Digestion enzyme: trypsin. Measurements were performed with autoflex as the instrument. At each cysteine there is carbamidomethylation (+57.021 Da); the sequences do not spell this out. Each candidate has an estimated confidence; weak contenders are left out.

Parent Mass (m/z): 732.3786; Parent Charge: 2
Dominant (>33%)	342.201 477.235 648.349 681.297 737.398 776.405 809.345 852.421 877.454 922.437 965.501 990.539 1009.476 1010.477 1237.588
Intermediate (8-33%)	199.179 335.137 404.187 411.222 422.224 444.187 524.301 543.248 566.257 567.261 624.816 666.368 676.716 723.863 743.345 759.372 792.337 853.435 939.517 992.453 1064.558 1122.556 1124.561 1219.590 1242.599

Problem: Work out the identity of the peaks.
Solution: 404.187 (y3), 567.261 (y4), 681.297 (y5), 809.345 (y6), 922.437 (y7), 1009.476 (y8), 1122.556 (y9), 1237.588 (y10), 342.201 (b3), 792.337 (y6-NH3), 992.453 (y8-NH3), 1219.590 (y10-H2O), 524.301 (b5-H2O), 199.179 (a2), 723.863 (precursor-NH3++)

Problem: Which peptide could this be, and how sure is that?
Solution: LIDLSIQNYHTF
Probability: 99%

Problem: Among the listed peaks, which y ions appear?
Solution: y3, y4, y5, y6, y7, y8, y9 and y10.

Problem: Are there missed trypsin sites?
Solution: No missed sites.

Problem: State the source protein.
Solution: Apolipoprotein B-100 (APOB, P04114), residues 4520 to 4531.